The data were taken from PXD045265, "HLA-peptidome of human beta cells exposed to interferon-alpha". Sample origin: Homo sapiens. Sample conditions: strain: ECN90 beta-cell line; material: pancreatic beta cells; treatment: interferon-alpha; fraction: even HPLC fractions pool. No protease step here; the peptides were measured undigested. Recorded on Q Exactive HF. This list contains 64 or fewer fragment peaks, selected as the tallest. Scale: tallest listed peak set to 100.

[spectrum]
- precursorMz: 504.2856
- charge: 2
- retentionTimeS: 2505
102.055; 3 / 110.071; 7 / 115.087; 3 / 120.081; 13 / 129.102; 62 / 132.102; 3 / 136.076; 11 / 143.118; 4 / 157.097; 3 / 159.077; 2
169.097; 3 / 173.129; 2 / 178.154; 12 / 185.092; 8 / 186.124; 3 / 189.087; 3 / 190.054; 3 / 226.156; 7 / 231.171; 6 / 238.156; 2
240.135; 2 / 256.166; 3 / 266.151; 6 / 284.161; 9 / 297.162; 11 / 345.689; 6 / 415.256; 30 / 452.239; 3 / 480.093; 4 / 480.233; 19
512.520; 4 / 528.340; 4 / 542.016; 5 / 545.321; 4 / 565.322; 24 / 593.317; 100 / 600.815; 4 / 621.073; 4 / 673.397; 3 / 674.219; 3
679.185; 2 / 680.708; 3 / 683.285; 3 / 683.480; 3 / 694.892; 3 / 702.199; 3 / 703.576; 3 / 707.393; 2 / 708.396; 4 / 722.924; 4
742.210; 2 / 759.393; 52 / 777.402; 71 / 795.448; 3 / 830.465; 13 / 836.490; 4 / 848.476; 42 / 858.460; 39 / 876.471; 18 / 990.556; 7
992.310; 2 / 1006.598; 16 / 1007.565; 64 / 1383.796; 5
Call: REGHLPSVL 0.99
Chemical formula: C44H74N14O13
Calculated mass: 1006.5560 Da
Precursor error: +0.7 ppm
Explained intensity: 68%
Backbone bonds with an ion: 5 of 8
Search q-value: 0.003
Organism: Homo sapiens
Measured neutral mass: 1006.557 Da
Order not fixed by the main ion series: R1-H4
Assigned peaks:
- 132.102: y1
- 231.171: y2
- 415.256: y4
- 528.340: y5
- 480.233: b4
- 593.317: b5
- 297.162: b5++
- 345.689: b6++
- 777.402: b7
- 876.471: b8
- 759.393: b7-H2O
- 858.460: b8-H2O
- 452.239: a4
- 565.322: a5
- 848.476: a8
- 1007.565: precursor
- 157.097: int. PS-CO
- 185.092: int. PS
- 266.151: int. PSV-H2O
- 284.161: int. PSV
- 102.055: imm. E
- 110.071: imm. H